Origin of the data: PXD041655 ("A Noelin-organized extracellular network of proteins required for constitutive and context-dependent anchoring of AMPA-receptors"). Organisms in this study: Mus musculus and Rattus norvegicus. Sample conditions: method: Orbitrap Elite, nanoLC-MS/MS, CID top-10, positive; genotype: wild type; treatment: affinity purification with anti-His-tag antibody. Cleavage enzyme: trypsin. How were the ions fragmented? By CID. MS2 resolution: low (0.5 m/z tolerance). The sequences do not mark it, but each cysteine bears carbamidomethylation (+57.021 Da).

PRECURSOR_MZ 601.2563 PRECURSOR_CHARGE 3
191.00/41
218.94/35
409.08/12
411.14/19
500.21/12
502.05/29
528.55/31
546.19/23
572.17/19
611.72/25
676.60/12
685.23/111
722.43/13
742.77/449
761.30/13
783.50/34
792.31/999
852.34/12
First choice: SMVDFMNTDNFTSHR
Estimated probability: 99%
Alternative assignments: none found
Modified residues: none
Molecular formula: C75H112N22O26S2
Precursor error: -4.9 ppm
Intensity explained: 94%
Cleavages seen: 7 of 14
Precursor neutral mass: 1800.747 Da
Order taken from the database: S1-M2, N7-D9, N10-F11, T12-R15
Ions assigned: y4 (500.21), y6 (761.30), y9++ (546.19), y10++ (611.72), y11++ (685.23), y12++ (742.77), y13++ (792.31), y13+++ (528.55), b2 (218.94), y13-H2O++ (783.50), a2 (191.00)